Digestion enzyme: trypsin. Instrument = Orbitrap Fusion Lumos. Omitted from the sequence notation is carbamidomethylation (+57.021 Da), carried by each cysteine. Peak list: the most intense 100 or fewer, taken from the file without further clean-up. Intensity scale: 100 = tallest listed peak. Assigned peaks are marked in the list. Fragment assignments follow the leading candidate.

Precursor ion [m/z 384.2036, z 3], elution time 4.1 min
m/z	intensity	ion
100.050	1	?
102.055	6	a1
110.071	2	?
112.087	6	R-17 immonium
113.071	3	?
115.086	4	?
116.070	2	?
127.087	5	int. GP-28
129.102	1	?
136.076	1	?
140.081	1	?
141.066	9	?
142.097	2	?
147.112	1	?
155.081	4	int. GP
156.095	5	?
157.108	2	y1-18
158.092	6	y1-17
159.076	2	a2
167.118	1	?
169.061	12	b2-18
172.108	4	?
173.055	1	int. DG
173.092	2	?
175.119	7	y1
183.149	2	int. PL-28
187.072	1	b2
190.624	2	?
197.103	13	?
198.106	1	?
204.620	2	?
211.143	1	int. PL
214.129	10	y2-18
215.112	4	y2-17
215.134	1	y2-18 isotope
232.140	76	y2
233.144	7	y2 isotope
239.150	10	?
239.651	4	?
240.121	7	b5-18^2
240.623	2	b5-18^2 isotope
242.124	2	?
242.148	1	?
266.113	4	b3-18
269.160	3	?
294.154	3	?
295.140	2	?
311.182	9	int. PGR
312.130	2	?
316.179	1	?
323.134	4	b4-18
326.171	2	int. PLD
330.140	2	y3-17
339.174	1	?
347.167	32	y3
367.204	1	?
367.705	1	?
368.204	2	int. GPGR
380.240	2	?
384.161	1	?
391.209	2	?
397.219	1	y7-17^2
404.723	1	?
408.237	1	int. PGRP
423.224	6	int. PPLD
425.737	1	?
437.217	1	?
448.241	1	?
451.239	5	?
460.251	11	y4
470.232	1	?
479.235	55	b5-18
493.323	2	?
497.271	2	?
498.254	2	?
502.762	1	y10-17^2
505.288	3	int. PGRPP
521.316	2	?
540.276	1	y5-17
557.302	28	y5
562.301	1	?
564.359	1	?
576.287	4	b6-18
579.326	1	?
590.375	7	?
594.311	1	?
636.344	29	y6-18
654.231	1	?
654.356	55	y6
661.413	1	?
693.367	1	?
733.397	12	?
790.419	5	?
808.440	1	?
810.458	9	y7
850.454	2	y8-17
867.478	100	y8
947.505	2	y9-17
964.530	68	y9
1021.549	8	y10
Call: EGPGRPPLDGR (99%)
Modified residues: none
Calculated mass: 1149.5891 Da
Mass error: -0.1 ppm
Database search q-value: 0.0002
Measured neutral mass: 1149.589 Da